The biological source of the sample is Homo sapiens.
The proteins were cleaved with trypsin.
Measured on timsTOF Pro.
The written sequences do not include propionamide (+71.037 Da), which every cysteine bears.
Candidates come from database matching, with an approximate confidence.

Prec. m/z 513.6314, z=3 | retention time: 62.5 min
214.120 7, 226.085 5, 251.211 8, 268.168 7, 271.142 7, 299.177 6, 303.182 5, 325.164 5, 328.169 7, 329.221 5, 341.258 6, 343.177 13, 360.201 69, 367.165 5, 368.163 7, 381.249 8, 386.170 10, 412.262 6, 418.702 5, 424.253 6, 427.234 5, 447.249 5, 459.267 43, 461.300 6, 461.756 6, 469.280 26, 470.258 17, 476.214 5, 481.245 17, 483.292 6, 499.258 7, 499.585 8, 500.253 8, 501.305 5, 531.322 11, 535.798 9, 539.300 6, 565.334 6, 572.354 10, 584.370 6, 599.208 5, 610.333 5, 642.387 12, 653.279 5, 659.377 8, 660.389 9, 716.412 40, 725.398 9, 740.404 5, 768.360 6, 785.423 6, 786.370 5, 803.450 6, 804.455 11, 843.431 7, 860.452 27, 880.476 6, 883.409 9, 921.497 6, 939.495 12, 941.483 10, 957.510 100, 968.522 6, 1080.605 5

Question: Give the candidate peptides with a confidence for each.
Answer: GVVNVLPGSGSLVGQR, very high, 99%

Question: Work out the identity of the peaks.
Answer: VN internal = 214.120 | LPG internal = 268.168 | y2 = 303.182 | y3-NH3 = 343.177 | y3 = 360.201 | PGSGS internal = 386.170 | NVLP internal = 424.253 | y4 = 459.267 | b5 = 469.280 | y10-H2O++ = 470.258 | y11++ = 535.798 | b6-NH3 = 565.334 | y5 = 572.354 | y6 = 659.377 | y7 = 716.412 | y8-H2O = 785.423 | y8 = 803.450 | y9-NH3 = 843.431 | y9 = 860.452 | b10 = 880.476 | y10-H2O = 939.495 | y10 = 957.510 | b12 = 1080.605

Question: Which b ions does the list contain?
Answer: b5, b10 and b12.